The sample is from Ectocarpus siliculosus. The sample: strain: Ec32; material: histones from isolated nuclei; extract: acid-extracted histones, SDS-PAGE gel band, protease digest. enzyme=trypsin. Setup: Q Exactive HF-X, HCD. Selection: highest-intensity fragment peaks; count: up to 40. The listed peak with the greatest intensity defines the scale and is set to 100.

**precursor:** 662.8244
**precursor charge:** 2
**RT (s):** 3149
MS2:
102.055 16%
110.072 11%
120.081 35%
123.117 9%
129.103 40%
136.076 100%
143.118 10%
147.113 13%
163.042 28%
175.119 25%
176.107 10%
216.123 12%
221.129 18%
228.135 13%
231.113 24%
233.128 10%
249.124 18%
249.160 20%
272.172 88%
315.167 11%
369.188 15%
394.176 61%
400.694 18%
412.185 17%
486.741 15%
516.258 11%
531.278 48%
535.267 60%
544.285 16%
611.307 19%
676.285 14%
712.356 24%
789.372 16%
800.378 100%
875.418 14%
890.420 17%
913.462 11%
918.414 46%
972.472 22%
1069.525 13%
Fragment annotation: 147.113 -> y1 +K; 531.278 -> y5; 800.378 -> y8 +PGD; 400.694 -> y8^2+; 913.462 -> y9 +I; 249.124 -> b2 +FT; 412.185 -> b3 +Y; 129.103 -> y1-18; 231.113 -> b2-18; 394.176 -> b3-18; 221.129 -> a2; 102.055 -> immonium E; 120.081 -> immonium F; 136.076 -> immonium Y
Leading candidate: FTYIPGDPEGTK (90%)
Monoisotopic mass: 1323.6347 Da | Precursor mass error: -0.3 ppm | Matched intensity: 48% | Bonds covered: 5 of 11 | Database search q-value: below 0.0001 | Protein: Glucose sorbosone dehydrogenase (Esi_0576_0011, D7G4P3) | Taxon: Ectocarpus siliculosus | Residues whose order the peaks leave open: F1-T2, P5-D7, P8-T11